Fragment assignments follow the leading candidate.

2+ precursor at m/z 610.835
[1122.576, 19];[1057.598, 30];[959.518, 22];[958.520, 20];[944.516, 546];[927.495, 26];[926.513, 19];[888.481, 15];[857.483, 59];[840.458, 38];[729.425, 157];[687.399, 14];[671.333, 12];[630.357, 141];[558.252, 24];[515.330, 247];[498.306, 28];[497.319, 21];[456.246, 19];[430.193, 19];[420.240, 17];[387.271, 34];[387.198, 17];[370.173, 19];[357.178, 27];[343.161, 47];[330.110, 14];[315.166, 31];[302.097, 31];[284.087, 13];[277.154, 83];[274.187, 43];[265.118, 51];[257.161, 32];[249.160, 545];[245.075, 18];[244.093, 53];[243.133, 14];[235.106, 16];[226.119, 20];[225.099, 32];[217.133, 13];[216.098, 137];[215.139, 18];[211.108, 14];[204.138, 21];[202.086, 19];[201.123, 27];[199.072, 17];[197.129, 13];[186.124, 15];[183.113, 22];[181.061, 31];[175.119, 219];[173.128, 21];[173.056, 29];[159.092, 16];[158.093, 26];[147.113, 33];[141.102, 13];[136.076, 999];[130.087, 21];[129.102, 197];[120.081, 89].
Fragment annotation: y1 at 175.119, y2 at 274.187, y3 at 387.271, y4 at 515.330, y5 at 630.357, y6 at 729.425, y7 at 857.483, y8 at 944.516, y9 at 1057.598, b2 at 277.154, y1-NH3 at 158.093, y2-NH3 at 257.161, y4-H2O at 497.319, y4-NH3 at 498.306, y7-NH3 at 840.458, y7-H2O(2+) at 420.240, y8-H2O at 926.513, y8-NH3 at 927.495, a2 at 249.160, internal IS-CO at 173.128, internal IS-H2O at 183.113, internal IS at 201.123, internal SQ at 216.098, internal DQ at 244.093, internal SQV at 315.166, internal QVD at 343.161, internal DQI at 357.178, internal SQVD at 430.193, internal VDQI at 456.246, immonium Y at 136.076
Shortlist: {"YISQVDQIVR": 0.99}
Theoretical neutral mass: 1219.6561 Da | Intensity explained: 80% | Backbone bonds with an ion: 9 of 9 | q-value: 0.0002 | Precursor neutral mass: 1219.655 Da

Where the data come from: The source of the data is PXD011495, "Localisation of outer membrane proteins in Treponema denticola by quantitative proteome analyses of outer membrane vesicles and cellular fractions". The sample was taken from Treponema denticola ATCC 35405. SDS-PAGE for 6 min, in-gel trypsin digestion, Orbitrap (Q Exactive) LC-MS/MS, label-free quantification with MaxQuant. Sample details: strain: ATCC 35405. Digestion: trypsin. The spectra were recorded on Q Exactive.